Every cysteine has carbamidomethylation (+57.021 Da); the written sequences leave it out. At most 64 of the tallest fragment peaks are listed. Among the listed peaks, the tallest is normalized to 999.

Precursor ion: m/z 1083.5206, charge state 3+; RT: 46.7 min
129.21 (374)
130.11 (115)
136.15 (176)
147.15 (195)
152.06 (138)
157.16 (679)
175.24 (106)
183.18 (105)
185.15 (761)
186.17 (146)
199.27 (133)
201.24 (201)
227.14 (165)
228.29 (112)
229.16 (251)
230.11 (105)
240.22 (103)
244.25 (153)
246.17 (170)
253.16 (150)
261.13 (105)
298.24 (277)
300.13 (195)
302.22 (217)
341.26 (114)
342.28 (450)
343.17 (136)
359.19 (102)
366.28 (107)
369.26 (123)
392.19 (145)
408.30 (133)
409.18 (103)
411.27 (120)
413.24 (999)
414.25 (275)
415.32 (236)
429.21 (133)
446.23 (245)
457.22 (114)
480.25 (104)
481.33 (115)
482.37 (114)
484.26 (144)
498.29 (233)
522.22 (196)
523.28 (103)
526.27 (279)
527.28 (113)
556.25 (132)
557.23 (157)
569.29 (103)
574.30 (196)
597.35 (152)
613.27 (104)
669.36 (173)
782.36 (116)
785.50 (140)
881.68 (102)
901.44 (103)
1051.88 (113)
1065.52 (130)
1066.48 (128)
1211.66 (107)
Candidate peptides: {"ALLDILADEKEN[+0.9840]GPEDTTQDDDM[+15.9949]KQSIVK": "tentative", "ALLDILADEKENGPEDTTQDDDM[+15.9949]KQSIVK isolated at M+1": "doubtful"}
The 1 Da shift has two readings: isotope or deamidation.
Observed mass: 3247.540 Da
Peaks accounted for for the leading candidate: 129.21 (y1-H2O), 147.15 (y1), 157.16 (a2), 185.15 (b2), 229.16 (y2-NH3), 246.17 (y2), 298.24 (b3), 341.26 (y3-H2O), 342.28 (y3-NH3), 359.19 (y3), 413.24 (b4), 414.25 (b4 M+1), 446.23 (y4), 498.29 (a5), 526.27 (b5), 527.28 (b5 M+1), 574.30 (y5), 1211.66 (b11)

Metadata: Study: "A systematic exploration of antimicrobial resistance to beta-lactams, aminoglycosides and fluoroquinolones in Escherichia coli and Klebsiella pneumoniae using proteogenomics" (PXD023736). Source organism: Escherichia coli. Sample details: material: cell pellet; medium: Mueller-Hinton II broth; time: overnight culture. The sample was digested using trypsin. Acquisition: HCD on Orbitrap Fusion Lumos. Fragment masses are of low resolution, good to about 0.5 m/z.